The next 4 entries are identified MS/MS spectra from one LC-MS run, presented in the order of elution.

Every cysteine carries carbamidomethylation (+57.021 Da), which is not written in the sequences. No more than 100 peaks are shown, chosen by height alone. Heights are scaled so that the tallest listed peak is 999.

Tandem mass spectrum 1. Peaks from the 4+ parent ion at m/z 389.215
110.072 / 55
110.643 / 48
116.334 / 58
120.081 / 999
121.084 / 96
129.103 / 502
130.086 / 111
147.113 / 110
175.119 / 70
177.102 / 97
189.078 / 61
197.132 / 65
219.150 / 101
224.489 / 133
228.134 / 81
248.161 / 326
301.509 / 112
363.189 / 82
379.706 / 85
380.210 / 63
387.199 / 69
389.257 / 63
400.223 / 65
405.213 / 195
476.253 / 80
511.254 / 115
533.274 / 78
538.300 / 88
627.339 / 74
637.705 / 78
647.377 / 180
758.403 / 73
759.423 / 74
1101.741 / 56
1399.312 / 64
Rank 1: KFEAGFVQGVKDTK
Confidence: 99%
Formula: C71H112N18O21
What each peak is: 147.113 (y1 +K) | 248.161 (y2 +T) | 363.189 (y3 +D) | 647.377 (y6 +GVK) | 405.213 (b3 +KFE) | 476.253 (b4 +A) | 533.274 (b5 +G) | 129.103 (y1-H2O) | 130.086 (y1-NH3) | 758.403 (y7-NH3) | 379.706 (y7-NH3^2) | 387.199 (b3-H2O) | 228.134 (internal-VQ) | 400.223 (internal-GVKD) | 120.081 (immonium F) | 121.084 (immonium F+i) | 380.210 (y7-NH3^2+i)

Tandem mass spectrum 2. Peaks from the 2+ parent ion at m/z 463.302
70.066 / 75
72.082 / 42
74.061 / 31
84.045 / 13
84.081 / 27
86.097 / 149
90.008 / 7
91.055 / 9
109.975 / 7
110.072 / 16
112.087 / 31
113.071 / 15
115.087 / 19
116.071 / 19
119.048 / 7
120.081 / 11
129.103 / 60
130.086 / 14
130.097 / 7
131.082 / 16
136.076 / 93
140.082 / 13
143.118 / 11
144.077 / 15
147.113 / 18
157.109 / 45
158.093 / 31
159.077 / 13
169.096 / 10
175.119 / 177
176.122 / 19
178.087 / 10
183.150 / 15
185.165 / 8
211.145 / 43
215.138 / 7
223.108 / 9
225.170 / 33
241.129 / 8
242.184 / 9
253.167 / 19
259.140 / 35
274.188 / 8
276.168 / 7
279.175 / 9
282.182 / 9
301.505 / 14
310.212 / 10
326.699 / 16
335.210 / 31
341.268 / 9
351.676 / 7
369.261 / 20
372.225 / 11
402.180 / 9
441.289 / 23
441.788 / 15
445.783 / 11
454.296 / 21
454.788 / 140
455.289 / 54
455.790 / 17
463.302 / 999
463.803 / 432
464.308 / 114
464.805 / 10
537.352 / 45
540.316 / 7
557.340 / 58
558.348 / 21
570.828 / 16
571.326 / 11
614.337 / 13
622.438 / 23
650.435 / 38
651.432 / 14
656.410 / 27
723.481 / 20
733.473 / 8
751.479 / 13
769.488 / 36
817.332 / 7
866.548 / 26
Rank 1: RLVPALTR
Confidence: 99%
Formula: C41H76N14O10
What each peak is: 175.119 (y1 +R) | 276.168 (y2 +T) | 557.340 (y5 +PAL) | 279.175 (y5^2) | 656.410 (y6 +V) | 769.488 (y7 +L) | 369.261 (b3 +RLV) | 537.352 (b5 +PA) | 650.435 (b6 +L) | 751.479 (b7 +T) | 157.109 (y1-H2O) | 158.093 (y1-NH3) | 259.140 (y2-NH3) | 372.225 (y3-NH3) | 540.316 (y5-NH3) | 253.167 (b2-NH3) | 733.473 (b7-H2O) | 341.268 (a3) | 622.438 (a6) | 454.296 (p-H2O^2) | 454.788 (p-NH3^2) | 463.302 (p^2) | 169.096 (internal-PA) | 215.138 (internal-LT) | 282.182 (internal-PAL) | 310.212 (internal-LVP) | 70.066 (immonium P) | 72.082 (immonium V) | 74.061 (immonium T) | 86.097 (immonium L/I) | 112.087 (immonium R-NH3) | 176.122 (y1+i) | 455.289 (p-NH3^2+i) | 455.790 (p-NH3^2+2i) | 463.803 (p^2+i) | 464.308 (p^2+2i) | 464.805 (p^2+3i) | 558.348 (y5+i) | 651.432 (b6+i)

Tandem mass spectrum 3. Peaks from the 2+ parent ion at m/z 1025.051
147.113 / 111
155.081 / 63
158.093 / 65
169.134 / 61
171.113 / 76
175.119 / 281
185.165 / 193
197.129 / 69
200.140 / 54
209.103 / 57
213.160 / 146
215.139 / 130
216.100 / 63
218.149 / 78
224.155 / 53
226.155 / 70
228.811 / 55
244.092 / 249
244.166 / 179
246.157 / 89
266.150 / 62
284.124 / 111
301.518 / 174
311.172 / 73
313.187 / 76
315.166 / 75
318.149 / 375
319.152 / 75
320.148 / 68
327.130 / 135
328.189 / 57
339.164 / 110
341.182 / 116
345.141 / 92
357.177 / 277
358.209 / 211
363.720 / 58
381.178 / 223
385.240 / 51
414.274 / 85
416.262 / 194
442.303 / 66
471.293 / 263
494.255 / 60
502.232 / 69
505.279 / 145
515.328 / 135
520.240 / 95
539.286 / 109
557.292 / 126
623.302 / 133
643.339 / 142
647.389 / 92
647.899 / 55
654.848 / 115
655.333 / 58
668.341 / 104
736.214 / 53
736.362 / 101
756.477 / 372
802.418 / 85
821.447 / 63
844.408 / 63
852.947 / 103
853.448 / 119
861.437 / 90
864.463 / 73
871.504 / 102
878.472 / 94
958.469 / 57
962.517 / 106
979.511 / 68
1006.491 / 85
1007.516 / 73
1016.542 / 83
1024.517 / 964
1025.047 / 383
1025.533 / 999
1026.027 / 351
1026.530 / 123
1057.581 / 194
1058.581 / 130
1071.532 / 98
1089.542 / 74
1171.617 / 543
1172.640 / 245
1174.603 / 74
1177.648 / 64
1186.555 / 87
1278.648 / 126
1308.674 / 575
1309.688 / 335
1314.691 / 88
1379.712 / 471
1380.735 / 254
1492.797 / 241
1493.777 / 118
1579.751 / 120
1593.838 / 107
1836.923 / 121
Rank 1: VIDQTLAHNWDQLVGLAR
Confidence: 99%
Formula: C91H145N27O27
What each peak is: 175.119 (y1 +R) | 246.157 (y2 +A) | 416.262 (y4 +GL) | 515.328 (y5 +V) | 756.477 (y7 +QL) | 871.504 (y8 +D) | 1057.581 (y9 +W) | 1171.617 (y10 +N) | 1308.674 (y11 +H) | 654.848 (y11^2) | 1379.712 (y12 +A) | 1492.797 (y13 +L) | 1593.838 (y14 +T) | 1836.923 (y16 +DQ) | 213.160 (b2 +VI) | 328.189 (b3 +D) | 557.292 (b5 +QT) | 878.472 (b8 +LAH) | 158.093 (y1-NH3) | 852.947 (y15-NH3^2) | 539.286 (b5-H2O) | 861.437 (b8-NH3) | 185.165 (a2) | 1016.542 (p-NH3^2) | 1025.047 (p^2) | 327.130 (internal-DQT-H2O) | 345.141 (internal-DQT) | 357.177 (internal-IDQ) | 853.448 (y15-NH3^2+i) | 1058.581 (y9+i) | 1309.688 (y11+i)

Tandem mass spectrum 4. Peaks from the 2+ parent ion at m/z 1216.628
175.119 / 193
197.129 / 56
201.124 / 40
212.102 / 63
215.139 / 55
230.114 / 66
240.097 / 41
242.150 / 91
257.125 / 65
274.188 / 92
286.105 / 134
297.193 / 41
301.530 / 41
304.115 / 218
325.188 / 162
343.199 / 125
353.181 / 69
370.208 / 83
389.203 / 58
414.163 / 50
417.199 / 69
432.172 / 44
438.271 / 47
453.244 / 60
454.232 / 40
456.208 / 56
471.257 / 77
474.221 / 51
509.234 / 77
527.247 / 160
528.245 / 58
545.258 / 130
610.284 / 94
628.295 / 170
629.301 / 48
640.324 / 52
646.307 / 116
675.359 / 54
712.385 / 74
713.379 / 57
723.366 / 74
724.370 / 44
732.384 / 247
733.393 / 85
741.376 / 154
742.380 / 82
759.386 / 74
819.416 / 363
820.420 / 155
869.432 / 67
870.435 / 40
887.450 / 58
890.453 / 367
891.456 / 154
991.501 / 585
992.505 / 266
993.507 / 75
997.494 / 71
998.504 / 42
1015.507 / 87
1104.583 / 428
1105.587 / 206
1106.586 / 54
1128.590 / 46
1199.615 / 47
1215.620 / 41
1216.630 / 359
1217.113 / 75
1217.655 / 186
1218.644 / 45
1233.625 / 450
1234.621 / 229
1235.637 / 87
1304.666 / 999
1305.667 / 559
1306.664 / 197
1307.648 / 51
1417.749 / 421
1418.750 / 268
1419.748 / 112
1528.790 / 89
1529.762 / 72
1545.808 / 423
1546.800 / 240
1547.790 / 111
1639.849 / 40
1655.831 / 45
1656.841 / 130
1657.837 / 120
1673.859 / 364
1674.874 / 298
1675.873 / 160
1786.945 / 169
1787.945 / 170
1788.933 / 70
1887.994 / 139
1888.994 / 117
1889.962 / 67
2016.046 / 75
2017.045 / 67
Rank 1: TSDIGATLQQIAELTASGCQIVR
Confidence: 99%
Formula: C101H174N30O37S
What each peak is: 175.119 (y1 +R) | 274.188 (y2 +V) | 675.359 (y5 +CQI) | 732.384 (y6 +G) | 819.416 (y7 +S) | 890.453 (y8 +A) | 991.501 (y9 +T) | 1104.583 (y10 +L) | 1233.625 (y11 +E) | 1304.666 (y12 +A) | 1417.749 (y13 +I) | 1545.808 (y14 +Q) | 1673.859 (y15 +Q) | 1786.945 (y16 +L) | 1887.994 (y17 +T) | 2016.046 (y19 +GA) | 304.115 (b3 +TSD) | 417.199 (b4 +I) | 474.221 (b5 +G) | 545.258 (b6 +A) | 646.307 (b7 +T) | 759.386 (b8 +L) | 887.450 (b9 +Q) | 1015.507 (b10 +Q) | 1128.590 (b11 +I) | 1528.790 (y14-NH3) | 1656.841 (y15-NH3) | 286.105 (b3-H2O) | 456.208 (b5-H2O) | 527.247 (b6-H2O) | 628.295 (b7-H2O) | 741.376 (b8-H2O) | 869.432 (b9-H2O) | 997.494 (b10-H2O) | 389.203 (a4) | 1216.630 (p^2) | 197.129 (internal-TL-H2O) | 212.102 (internal-GAT-H2O) | 215.139 (internal-TL) | 230.114 (internal-GAT) | 242.150 (internal-LQ) | 257.125 (internal-QQ) | 325.188 (internal-TLQ-H2O) | 343.199 (internal-TLQ) | 370.208 (internal-LQQ) | 471.257 (internal-TLQQ) | 528.245 (b6-H2O+i) | 629.301 (b7-H2O+i) | 733.393 (y6+i) | 742.380 (b8-H2O+i) | 820.420 (y7+i) | 870.435 (b9-H2O+i) | 891.456 (y8+i) | 992.505 (y9+i) | 993.507 (y9+2i) | 998.504 (b10-H2O+i) | 1105.587 (y10+i) | 1106.586 (y10+2i) | 1234.621 (y11+i) | 1305.667 (y12+i) | 1306.664 (y12+2i) | 1418.750 (y13+i) | 1419.748 (y13+2i) | 1546.800 (y14+i) | 1547.790 (y14+2i) | 1657.837 (y15-NH3+i) | 1674.874 (y15+i) | 1675.873 (y15+2i) | 1787.945 (y16+i) | 1888.994 (y17+i) | 2017.045 (y19+i)

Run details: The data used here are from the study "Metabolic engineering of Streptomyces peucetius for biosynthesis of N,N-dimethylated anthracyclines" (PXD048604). Biological source: Streptomyces peucetius subsp. caesius. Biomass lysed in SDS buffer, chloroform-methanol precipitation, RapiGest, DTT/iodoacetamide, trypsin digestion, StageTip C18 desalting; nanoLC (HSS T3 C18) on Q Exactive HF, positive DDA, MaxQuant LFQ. Protease used: trypsin. These are HCD spectra acquired on Q Exactive HF.